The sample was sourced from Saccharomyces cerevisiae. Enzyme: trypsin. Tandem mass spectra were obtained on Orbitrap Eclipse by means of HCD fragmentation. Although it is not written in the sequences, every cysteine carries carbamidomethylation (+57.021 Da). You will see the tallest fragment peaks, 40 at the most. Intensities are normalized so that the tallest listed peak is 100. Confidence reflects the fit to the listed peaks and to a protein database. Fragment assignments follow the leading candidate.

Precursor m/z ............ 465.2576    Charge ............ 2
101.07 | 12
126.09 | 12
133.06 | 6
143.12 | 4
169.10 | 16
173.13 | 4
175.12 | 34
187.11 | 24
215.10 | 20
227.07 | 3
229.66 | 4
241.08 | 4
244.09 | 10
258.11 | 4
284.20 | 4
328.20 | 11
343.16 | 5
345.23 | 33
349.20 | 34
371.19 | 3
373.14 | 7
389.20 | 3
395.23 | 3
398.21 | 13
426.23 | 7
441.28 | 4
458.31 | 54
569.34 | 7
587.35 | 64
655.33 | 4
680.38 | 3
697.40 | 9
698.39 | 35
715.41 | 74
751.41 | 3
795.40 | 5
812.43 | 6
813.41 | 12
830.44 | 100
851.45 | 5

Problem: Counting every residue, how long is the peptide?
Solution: 7 residues in total.

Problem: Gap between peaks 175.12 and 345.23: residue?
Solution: With a residue mass of 170.11, lysine (K) with acetylation matches the gap of 170.11.

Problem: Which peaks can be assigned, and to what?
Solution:
175.12 y1
345.23 y2
458.31 y3
587.35 y4
715.41 y5
830.44 y6
215.10 b2
343.16 b3
328.20 y2-NH3
441.28 y3-NH3
569.34 y4-H2O
697.40 y5-H2O
698.39 y5-NH3
349.20 y5-H2O++
812.43 y6-H2O
813.41 y6-NH3
187.11 a2
244.09 DQ internal
258.11 QE internal
284.20 LK[+42.0106] internal
371.19 QEL internal
373.14 DQE internal
101.07 Imm-Q
126.09 Imm-K(ac)-NH3
143.12 Imm-K(ac)

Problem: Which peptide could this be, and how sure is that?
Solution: VDQELK[+42.0106]R - 0.99

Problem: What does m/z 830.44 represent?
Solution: m/z: 830.44 | Ion: y6 | Description: the last 6 residues (DQELKR), charge 1+

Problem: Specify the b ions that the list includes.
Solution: b2 and b3.

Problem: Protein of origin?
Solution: NADP-specific glutamate dehydrogenase 1 (GDH1, P07262), residues 399 to 405.

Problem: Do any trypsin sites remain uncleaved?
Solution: Zero missed sites.